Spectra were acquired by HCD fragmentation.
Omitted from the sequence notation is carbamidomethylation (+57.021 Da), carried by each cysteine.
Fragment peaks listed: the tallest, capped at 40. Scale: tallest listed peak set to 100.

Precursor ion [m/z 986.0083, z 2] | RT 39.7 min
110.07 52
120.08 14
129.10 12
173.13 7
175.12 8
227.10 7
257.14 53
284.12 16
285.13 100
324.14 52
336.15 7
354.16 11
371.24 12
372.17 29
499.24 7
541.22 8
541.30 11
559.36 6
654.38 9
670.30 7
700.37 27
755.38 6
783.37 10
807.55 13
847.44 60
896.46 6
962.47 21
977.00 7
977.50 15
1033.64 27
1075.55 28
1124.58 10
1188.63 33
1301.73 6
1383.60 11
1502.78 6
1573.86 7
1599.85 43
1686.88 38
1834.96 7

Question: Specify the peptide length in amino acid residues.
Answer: Its length is 19 residues.

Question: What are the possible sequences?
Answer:
#1 HFSPSNIILDFPAAGSAAR | 0.99

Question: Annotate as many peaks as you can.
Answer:
285.13  b2
847.44  y9
257.14  a2
110.07  immonium H
1599.85  y16
1686.88  y17
1188.63  y12
372.17  b3
1075.55  y11
700.37  y8
962.47  y10
977.50  precursor-NH3++
120.08  immonium F
354.16  b3-H2O
783.37  b7
175.12  y1
977.00  precursor-H2O++
670.30  b6
1301.73  y13
896.46  b8
755.38  a7

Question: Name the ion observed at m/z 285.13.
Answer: What appears at m/z 285.13 is b2, namely the first 2 residues (HF), charge 1+.